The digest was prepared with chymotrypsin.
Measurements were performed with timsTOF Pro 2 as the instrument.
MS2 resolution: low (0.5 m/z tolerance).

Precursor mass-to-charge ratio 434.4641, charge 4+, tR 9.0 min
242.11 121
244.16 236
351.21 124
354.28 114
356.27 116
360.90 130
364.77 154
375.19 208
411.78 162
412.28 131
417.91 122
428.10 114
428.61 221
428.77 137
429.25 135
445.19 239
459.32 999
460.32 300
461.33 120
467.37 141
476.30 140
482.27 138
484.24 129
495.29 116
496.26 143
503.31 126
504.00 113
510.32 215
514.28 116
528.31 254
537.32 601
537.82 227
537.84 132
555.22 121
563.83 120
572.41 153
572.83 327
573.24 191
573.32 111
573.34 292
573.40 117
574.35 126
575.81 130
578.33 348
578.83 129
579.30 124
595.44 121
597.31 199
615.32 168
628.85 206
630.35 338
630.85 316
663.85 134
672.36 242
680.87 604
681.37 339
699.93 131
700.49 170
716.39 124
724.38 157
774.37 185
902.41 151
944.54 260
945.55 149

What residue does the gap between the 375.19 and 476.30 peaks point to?
Difference 101.11, in line with threonine (T) (residue mass 101.05).

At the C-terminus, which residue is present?
Serine, i.e. S.

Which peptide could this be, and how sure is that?
ATDSTDAEEDKIPKKS (0.99)

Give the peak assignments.
459.32: y4, 680.87: y12++, 537.32: y9++, 630.35: y11++, 572.83: y10++, 460.32: y4 iso1, 944.54: y8, 375.19: b4, 700.49: y6, 724.38: y13++, 572.41: y5, 945.55: y8 iso1, 476.30: b5

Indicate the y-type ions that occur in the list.
y4, y5, y6, y8, y9, y10, y11, y12 and y13.

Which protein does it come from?
S-arrestin (SAG, P10523), residues 157 to 172.